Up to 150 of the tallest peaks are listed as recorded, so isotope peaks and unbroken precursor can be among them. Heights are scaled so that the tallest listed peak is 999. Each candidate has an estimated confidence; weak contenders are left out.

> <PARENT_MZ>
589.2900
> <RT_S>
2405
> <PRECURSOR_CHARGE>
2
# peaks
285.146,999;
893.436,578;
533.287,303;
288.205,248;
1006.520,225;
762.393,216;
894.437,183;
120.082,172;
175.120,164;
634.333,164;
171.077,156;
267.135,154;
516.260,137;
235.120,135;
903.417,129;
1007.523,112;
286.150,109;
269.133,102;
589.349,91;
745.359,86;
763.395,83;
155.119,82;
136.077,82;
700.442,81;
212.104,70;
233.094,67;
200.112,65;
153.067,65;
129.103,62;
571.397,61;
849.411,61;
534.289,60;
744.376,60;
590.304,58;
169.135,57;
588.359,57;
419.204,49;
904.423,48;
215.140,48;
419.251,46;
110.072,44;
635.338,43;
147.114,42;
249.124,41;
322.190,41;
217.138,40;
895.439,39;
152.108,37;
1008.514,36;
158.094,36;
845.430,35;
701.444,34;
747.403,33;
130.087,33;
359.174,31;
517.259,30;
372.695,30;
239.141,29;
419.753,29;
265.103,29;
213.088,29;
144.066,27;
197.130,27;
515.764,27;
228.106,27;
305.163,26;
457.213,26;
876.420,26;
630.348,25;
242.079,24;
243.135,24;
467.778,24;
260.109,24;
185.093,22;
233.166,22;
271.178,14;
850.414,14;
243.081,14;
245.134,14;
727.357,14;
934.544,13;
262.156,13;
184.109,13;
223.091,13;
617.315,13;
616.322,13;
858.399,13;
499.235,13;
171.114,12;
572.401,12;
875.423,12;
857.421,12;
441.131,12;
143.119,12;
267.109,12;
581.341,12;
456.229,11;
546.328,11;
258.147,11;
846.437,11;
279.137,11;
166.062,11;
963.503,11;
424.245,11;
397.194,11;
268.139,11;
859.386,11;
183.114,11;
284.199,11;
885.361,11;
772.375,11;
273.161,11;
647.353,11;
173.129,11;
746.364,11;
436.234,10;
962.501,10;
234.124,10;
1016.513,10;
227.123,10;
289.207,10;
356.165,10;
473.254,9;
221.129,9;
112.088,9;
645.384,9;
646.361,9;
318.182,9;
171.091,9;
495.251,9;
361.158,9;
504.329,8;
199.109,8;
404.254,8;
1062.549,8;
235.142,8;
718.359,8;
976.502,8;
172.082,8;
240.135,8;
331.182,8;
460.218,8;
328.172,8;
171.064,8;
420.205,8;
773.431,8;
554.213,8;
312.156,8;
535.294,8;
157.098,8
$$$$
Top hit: [Acetyl]-ELMQTPNFR
ID confidence: confident
Modifications: acetylation on the N-terminus
Precursor mass error: +4.8 ppm
Share of listed intensity explained: 57%
From protein: Glycerol-3-phosphate dehydrogenase [NAD(+)], cytoplasmic (GPD1, P21695)
Residues: 179-187
Protein's organism: Homo sapiens
Measured neutral mass: 1176.565 Da
Residues whose order the peaks leave open: none
What each peak is: 175.120 is y1+, 322.190 is y2+, 436.234 is y3+, 533.287 is y4+, 634.333 is y5+, 762.393 is y6+, 893.436 is y7+, 1006.520 is y8+, 285.146 is b2+, 158.094 is y1-NH3+, 305.163 is y2-NH3+, 419.204 is y3-NH3+, 516.260 is y4-NH3+, 616.322 is y5-H2O+, 744.376 is y6-H2O+, 372.695 is y6-H2O++, 875.423 is y7-H2O+, 495.251 is y8-NH3++, 267.135 is b2-H2O+, 144.066 is a1+, 171.114 is int(TP-CO), 184.109 is int(PN-CO), 199.109 is int(TP), 212.104 is int(PN), 217.138 is int(LM-CO), 245.134 is int(LM), 260.109 is int(MQ), 359.174 is int(PNF), 361.158 is int(MQT), 460.218 is int(TPNF), 112.088 is imm R-NH3, 120.082 is imm F, 268.139 is b2-H2O+ M+1, 286.150 is b2+ M+1, 420.205 is y3-NH3+ M+1, 517.259 is y4-NH3+ M+1, 534.289 is y4+ M+1, 535.294 is y4+ M+2, 635.338 is y5+ M+1, 763.395 is y6+ M+1, 894.437 is y7+ M+1, 895.439 is y7+ M+2, 1007.523 is y8+ M+1

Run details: The sample originates from Homo sapiens. The proteins underwent trypsin digestion. Fragment ions were generated by HCD.